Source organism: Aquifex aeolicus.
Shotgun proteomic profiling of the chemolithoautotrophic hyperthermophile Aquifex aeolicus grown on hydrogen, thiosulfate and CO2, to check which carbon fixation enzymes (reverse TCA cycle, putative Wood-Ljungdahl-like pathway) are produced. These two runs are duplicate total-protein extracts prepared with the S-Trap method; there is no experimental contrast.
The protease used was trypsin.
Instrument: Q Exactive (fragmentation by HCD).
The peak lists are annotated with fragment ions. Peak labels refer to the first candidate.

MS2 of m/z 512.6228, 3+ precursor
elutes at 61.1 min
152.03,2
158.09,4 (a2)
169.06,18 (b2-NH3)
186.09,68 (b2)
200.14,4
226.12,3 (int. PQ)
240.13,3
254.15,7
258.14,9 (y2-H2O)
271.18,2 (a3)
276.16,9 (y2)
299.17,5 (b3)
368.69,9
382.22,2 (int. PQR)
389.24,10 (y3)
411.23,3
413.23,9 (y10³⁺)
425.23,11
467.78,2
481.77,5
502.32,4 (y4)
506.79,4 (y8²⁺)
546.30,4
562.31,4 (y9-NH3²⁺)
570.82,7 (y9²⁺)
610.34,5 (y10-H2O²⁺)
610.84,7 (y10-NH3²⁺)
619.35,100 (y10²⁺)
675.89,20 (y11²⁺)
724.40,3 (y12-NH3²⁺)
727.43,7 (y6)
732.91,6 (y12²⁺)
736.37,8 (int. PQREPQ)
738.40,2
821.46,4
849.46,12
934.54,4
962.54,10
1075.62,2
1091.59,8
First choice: ANLPQREPQILEK, 0.99
Modified residues: none | Molecular formula: C67H114N20O21 | Intensity explained: 77% | Cleavages seen: 9 of 12 | Species: Aquifex aeolicus